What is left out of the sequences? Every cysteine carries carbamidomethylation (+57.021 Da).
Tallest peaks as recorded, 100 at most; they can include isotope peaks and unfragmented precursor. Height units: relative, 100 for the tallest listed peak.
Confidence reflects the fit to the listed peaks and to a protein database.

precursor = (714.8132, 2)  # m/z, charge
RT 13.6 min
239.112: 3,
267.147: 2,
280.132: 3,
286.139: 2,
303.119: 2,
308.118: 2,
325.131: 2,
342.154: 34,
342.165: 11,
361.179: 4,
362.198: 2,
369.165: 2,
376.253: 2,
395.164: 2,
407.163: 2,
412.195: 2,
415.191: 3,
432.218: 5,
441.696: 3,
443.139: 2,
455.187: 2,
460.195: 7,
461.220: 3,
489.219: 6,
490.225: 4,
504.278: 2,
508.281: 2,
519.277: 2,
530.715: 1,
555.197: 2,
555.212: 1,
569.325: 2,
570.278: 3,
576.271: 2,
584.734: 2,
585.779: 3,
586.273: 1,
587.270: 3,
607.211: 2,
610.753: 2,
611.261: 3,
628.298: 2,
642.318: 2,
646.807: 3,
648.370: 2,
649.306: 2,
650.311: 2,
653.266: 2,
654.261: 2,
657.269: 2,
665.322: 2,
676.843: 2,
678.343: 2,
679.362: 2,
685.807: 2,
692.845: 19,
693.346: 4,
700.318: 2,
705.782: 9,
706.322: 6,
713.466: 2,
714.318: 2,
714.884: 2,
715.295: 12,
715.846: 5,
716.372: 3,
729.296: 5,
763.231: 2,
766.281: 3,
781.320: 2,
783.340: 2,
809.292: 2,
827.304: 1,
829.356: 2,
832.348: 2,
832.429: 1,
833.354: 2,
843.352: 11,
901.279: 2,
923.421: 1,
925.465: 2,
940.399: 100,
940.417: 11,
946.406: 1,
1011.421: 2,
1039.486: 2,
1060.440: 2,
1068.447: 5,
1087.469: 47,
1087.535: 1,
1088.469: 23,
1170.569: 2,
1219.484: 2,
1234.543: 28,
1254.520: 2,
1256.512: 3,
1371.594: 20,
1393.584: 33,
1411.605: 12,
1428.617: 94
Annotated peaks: 361.179 = y3 +ADR | 432.218 = y4 +A | 729.296 = y6 +CH | 843.352 = y7 +N | 940.399 = y8 +P | 1087.469 = y9 +F | 1234.543 = y10 +F | 1371.594 = y11 +H | 342.154 = b3 +GHF | 489.219 = b4 +F | 586.273 = b5 +P | 700.318 = b6 +N | 1068.447 = b9 +CHA | 1254.520 = b11 +AD | 415.191 = y4-17 | 1428.617 = precursor | 395.164 = HAAD internal | 490.225 = b4+i | 1088.469 = y9+i
Proposed sequence: GHFFPNCHAADR (0.99)
Chemical formula: C62H85N21O17S
Calculated mass: 1427.6153 Da
Mass error: -2.4 ppm
Matched intensity: 60%
Cleavages seen: 9 of 11
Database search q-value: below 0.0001
Residues whose order the peaks leave open: C7-H8, A10-D11

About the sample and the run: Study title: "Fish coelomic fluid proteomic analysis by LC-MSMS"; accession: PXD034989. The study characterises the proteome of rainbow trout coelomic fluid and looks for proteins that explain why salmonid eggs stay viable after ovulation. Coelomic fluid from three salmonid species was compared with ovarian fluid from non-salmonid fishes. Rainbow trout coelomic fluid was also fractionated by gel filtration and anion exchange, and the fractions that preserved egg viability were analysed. Enzyme: trypsin. Measurements were performed with timsTOF Pro as the instrument.